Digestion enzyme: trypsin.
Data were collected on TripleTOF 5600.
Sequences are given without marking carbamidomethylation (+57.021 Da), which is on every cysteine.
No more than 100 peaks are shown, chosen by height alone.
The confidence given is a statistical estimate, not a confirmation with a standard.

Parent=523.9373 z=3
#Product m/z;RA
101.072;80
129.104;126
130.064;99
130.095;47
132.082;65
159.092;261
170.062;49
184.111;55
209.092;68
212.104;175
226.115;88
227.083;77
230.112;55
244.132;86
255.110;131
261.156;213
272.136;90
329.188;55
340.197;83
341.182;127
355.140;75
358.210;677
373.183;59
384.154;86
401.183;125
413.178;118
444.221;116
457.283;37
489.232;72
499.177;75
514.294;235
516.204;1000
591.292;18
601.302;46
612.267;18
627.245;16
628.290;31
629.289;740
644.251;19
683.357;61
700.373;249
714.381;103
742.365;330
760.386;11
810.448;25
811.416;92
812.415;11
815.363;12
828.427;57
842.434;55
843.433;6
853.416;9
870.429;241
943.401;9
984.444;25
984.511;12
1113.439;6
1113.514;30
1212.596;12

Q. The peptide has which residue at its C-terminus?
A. Lysine, K.

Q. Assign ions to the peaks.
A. imm. Q 101.072; imm. W 159.092; internal-PN 212.104; y2-NH3 244.132; b2-NH3 255.110; y2 261.156; b2 272.136; y3-H2O 340.197; y3-NH3 341.182; y3 358.210; a3 373.183; b3-NH3 384.154; b3 401.183; y4 457.283; b4-NH3 499.177; y5 514.294; b4 516.204; b5-NH3 612.267; b5 629.289; y6-NH3 683.357; y6 700.373; a6 714.381; b6 742.365; y7-NH3 811.416; y7-NH3 iso1 812.415; y7 828.427; a7 842.434; a7 iso1 843.433; b7-NH3 853.416; b7 870.429; b9 1113.514; b10 1212.596

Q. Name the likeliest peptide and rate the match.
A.
* DREDILQWGVPNK | high

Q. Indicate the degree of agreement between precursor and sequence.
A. The deviation from the calculated m/z of 523.9388 is -2.9 ppm.

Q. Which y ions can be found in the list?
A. y2, y3, y4, y5, y6 and y7.